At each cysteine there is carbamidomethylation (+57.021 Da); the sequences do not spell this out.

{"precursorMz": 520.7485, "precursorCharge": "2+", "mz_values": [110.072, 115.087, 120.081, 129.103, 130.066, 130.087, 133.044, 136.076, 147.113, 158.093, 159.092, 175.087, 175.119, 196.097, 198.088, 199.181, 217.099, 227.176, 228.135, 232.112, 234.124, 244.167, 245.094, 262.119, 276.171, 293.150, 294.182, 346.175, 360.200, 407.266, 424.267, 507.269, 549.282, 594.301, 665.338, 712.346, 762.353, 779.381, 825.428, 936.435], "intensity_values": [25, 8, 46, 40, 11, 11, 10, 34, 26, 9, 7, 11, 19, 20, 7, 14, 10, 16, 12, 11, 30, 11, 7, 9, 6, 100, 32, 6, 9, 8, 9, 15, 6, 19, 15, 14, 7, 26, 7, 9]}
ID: NFNASFGAGR (99%)
Mass error: -1.1 ppm
Cleavages seen: 6 of 9
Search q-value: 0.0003
Protein match: Signal recognition particle receptor subunit alpha homolog (NCU11187, A7UVV7)
Protein positions: 591-600
Neutral mass: 1039.482 Da
Order not fixed by the main ion series: N1-F2, G7-G9
Ions assigned: 120.08 [F immonium]; 158.09 [y1-NH3]; 175.12 [y1]; 234.12 [a2]; 245.09 [b2-NH3]; 262.12 [b2]; 360.20 [y4]; 507.27 [y5]; 594.30 [y6]; 665.34 [y7]; 762.35 [y8-NH3]; 779.38 [y8]

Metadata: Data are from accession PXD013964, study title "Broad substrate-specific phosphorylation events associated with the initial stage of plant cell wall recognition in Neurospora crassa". Sampled organism(s): Neurospora crassa. Sample details: strain: FGSC 2489; genotype: wild type; medium: Vogel's salts, pre-grown on 2% sucrose; treatment: cellobiose; dose: 0.5%; time: 2 minute. Enzymatic digestion was performed using trypsin. Mass spectrometer used: Q Exactive.